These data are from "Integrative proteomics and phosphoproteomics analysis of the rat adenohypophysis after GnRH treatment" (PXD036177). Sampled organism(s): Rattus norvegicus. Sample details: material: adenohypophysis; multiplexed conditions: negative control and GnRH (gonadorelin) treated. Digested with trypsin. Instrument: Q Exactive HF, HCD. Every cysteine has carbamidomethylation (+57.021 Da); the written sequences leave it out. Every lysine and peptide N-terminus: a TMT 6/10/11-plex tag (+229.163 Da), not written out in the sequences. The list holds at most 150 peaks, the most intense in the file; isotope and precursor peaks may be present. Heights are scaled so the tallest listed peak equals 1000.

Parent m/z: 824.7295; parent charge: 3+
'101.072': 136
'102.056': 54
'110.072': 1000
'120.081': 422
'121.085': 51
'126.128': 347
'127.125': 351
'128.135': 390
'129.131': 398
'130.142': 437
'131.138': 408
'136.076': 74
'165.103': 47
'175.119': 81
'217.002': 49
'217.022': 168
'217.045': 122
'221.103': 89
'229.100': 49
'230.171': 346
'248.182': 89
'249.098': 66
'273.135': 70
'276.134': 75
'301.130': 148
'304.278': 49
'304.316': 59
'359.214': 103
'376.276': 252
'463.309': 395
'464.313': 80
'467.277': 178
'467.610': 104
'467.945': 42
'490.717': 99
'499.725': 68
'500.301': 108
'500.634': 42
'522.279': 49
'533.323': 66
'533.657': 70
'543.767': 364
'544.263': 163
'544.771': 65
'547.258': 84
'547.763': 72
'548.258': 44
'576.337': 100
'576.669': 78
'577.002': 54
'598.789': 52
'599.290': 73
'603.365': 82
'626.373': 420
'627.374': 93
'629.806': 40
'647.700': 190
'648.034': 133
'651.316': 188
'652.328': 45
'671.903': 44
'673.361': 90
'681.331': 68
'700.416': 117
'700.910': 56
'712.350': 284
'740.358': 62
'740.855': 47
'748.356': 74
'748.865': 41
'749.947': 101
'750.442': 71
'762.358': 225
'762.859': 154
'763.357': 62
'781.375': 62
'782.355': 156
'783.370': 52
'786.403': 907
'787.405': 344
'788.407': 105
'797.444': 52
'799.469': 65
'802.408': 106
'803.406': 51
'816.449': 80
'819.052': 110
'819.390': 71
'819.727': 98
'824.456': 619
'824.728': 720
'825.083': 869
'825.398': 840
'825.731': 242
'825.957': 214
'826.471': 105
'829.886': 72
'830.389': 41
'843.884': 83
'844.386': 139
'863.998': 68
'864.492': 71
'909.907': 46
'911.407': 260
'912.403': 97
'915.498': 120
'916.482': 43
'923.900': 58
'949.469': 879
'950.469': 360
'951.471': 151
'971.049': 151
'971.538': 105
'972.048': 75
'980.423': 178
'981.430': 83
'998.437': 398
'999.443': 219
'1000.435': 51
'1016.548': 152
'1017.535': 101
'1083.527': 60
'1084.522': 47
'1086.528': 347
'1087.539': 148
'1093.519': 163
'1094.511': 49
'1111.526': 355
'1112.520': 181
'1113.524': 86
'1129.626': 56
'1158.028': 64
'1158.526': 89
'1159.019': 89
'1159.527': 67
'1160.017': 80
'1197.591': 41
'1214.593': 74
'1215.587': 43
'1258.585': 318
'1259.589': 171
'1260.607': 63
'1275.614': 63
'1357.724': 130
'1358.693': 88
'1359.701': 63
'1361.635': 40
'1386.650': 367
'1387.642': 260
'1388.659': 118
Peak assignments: Q immonium at 101.072 | E immonium at 102.056 | H immonium at 110.072 | F immonium at 120.081 | F immonium isotope at 121.085 | reporter at 126.128 | reporter at 127.125 | reporter at 128.135 | reporter at 129.131 | reporter at 130.142 | reporter at 131.138 | Y immonium at 136.076 | whole tag at 230.171 | internal HY-CO at 273.135 | internal FQ at 276.134 | internal HY at 301.130 | b1 at 359.214 | y1 at 376.276 | y2 at 463.309 | y2 isotope at 464.313 | b2 at 522.279 | y6^2+ at 543.767 | y7-H2O^2+ at 598.789 | y7-NH3^2+ at 599.290 | y3 at 626.373 | y3 isotope at 627.374 | b3 at 651.316 | y8^2+ at 681.331 | b10^2+ at 762.358 | b10^2+ isotope at 762.859 | b10^2+ 2nd isotope at 763.357 | b4 at 782.355 | y4 at 786.403 | y4 isotope at 787.405 | y4 2nd isotope at 788.407 | precursor-NH3^3+ at 819.052 | precursor-NH3^3+ isotope at 819.390 | precursor-NH3^3+ 2nd isotope at 819.727 | precursor^3+ at 824.728 | b11^2+ at 843.884 | b11^2+ isotope at 844.386 | b5 at 911.407 | b5 isotope at 912.403 | b12^2+ at 923.900 | y5 at 949.469 | y5 isotope at 950.469 | y5 2nd isotope at 951.471 | b6-H2O at 980.423 | b6-H2O isotope at 981.430 | b6 at 998.437 | b6 isotope at 999.443 | a7 at 1083.527 | a7 isotope at 1084.522 | y6 at 1086.528 | y6 isotope at 1087.539 | b7-H2O at 1093.519 | b7 at 1111.526 | b7 isotope at 1112.520 | b7 2nd isotope at 1113.524 | y7 at 1214.593 | y7 isotope at 1215.587 | b8 at 1258.585 | b8 isotope at 1259.589 | b9 at 1386.650 | b9 isotope at 1387.642
Proposed sequence: EYEMESLFQHYCYSK
Chance of being right: 99%
Alternatives: nothing close
PTMs: only the fixed ones
Theoretical neutral mass: 2471.1543 Da
Error: +5.0 ppm
Cleavages seen: 14 of 14
Protein: Xaa-Pro dipeptidase (Pepd, Q5I0D7)
Position in protein: 219-233
Taxon: Rattus norvegicus
Residues whose order the peaks leave open: none